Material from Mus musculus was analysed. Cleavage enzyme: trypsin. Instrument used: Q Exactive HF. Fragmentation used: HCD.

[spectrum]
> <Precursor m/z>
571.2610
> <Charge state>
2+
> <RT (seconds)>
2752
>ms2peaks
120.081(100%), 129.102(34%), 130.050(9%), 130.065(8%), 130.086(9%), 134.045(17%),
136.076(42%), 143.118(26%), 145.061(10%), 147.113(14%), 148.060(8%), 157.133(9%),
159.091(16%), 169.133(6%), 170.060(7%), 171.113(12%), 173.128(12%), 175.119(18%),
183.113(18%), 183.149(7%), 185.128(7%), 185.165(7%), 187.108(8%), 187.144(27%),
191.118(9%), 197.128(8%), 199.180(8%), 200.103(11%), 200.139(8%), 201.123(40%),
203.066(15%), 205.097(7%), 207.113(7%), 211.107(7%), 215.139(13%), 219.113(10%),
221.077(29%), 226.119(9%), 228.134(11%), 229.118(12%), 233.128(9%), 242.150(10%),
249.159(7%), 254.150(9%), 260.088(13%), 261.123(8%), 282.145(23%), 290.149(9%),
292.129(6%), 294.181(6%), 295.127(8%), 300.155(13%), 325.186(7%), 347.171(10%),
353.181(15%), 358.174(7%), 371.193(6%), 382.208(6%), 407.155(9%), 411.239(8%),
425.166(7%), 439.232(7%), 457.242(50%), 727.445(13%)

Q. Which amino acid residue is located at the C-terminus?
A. The residue is aspartate (D).

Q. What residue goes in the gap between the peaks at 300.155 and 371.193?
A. They sit 71.038 apart, and that matches alanine (A) (residue mass 71.037).

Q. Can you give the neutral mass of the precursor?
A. That works out to 1140.507 Da: (m/z − 1.00728) × 2.

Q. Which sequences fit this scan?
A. EVAAFAQFGSD
Estimated confidence: 0.99

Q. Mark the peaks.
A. 120.081 -> imm F, 134.045 -> y1, 201.123 -> a2, 203.066 -> y2-H2O, 211.107 -> b2-H2O, 221.077 -> y2, 229.118 -> b2, 242.150 -> internal VAA, 260.088 -> y3-H2O, 282.145 -> b3-H2O, 290.149 -> internal AAF, 292.129 -> internal FGS, 300.155 -> b3, 347.171 -> internal FAQ, 353.181 -> b4-H2O, 371.193 -> b4, 407.155 -> y4-H2O, 425.166 -> y4

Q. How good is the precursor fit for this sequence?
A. Taking 571.2617 as the calculated m/z, the error equals -1.1 ppm.

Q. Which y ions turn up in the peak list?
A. y1, y2 and y4.